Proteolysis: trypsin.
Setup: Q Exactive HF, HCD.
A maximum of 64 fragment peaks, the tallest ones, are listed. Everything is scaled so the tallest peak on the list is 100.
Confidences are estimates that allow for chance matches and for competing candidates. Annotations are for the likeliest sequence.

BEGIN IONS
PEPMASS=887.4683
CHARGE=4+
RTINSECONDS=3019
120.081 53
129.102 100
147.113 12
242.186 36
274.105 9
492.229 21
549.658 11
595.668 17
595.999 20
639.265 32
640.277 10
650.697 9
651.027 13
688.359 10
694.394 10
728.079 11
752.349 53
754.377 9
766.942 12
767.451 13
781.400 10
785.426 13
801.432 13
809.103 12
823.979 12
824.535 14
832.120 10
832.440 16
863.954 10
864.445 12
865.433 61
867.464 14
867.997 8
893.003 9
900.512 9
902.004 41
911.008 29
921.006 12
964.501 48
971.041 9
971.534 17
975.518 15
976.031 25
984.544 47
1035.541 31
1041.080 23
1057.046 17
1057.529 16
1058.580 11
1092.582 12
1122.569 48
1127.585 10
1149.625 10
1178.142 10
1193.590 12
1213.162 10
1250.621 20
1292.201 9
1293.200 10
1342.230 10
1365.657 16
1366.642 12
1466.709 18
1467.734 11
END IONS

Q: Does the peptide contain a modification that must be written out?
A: Yes. What should be reported: oxidation on M30.

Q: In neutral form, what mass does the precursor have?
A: It is 3545.844 Da, since (m/z − 1.00728) × 4 gives that value.

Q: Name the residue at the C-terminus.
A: Lysine, K.

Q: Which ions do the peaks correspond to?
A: immonium F 120.081, y1-H2O 129.102, y1 147.113, b2 242.186, int. TDG 274.105, y4 492.229, b16+++ 549.658, y5 639.265, b20+++ 694.394, b21+++ 728.079, y6 752.349, b15++ 766.942, y15-H2O++ 781.400, b23+++ 785.426, y7-CH4SO 801.432, b24+++ 809.103, b16++ 823.979, y7 865.433, b18-H2O++ 902.004, b18++ 911.008, y8 964.501, b19-NH3++ 976.031, b19++ 984.544, y9 1035.541, b20++ 1041.080, y10-CH4SO 1058.580, y10 1122.569, y11 1193.590, b24++ 1213.162, y12 1250.621, b26++ 1292.201, y13 1365.657, y27-NH3++ 1366.642, y14 1466.709

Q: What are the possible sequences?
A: {"LKPAFIKPHGTVTAANSSFLTDGASAVLIM[Oxidation]SEEK": "high, 99%"}

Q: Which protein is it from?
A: Trifunctional enzyme subunit beta, mitochondrial (SMAX5B_000114, A0A2U9CUL4), residues 291 to 324 (other genes whose proteins hold it: 2).

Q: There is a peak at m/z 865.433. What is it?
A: The peak at m/z 865.433 comes from y7, that is, the last 7 residues (LIMSEEK), charge 1+.

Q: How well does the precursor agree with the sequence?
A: The calculated value is m/z 887.4683, and the resulting error is 0.0 ppm.